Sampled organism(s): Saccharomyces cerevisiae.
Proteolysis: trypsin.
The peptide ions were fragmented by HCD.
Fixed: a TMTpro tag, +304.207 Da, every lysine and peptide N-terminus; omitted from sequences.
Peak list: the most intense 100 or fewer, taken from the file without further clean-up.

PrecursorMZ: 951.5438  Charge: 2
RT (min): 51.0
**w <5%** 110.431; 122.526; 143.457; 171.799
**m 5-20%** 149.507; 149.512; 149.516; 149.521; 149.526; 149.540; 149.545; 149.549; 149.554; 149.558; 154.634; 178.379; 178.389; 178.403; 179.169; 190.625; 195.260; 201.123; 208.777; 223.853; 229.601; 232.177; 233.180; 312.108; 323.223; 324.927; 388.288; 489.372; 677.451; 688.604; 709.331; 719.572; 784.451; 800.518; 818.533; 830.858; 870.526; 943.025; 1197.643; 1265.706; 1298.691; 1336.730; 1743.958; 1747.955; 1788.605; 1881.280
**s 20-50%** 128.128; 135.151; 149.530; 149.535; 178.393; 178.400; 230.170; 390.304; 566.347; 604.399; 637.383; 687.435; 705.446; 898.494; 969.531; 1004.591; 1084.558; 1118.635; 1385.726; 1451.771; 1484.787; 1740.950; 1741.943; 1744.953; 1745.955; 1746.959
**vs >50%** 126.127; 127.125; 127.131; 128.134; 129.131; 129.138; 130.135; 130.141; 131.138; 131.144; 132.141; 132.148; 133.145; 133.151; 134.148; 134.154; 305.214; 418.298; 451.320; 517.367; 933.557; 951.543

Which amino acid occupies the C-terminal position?
K (lysine).

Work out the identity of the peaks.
{"126.127": "reporter ion", "127.125": "reporter ion", "127.131": "reporter ion", "128.128": "reporter ion", "128.134": "reporter ion", "129.131": "reporter ion", "129.138": "reporter ion", "130.135": "reporter ion", "130.141": "reporter ion", "131.138": "reporter ion", "131.144": "reporter ion", "132.141": "reporter ion", "132.148": "reporter ion", "133.145": "reporter ion", "133.151": "reporter ion", "134.148": "reporter ion", "134.154": "reporter ion", "135.151": "reporter ion", "305.214": "intact tag", "390.304": "a1", "418.298": "b1", "451.320": "y1", "489.372": "a2", "517.367": "b2", "566.347": "y2", "604.399": "b3", "637.383": "y3", "677.451": "a4", "687.435": "b4-H2O", "705.446": "b4", "784.451": "y4", "800.518": "b5-H2O", "818.533": "b5", "898.494": "y5", "933.557": "b6", "943.025": "precursor-NH3++", "951.543": "precursor++", "969.531": "y6", "1004.591": "b7", "1084.558": "y7", "1118.635": "b8", "1197.643": "y8", "1265.706": "b9", "1298.691": "y9", "1336.730": "b10", "1385.726": "y10", "1451.771": "b11", "1484.787": "y11"}

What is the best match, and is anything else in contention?
#1 LVSTIDANFADK, probability 99%

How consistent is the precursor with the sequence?
m/z calculated: 951.5450. Resulting error: -1.3 ppm.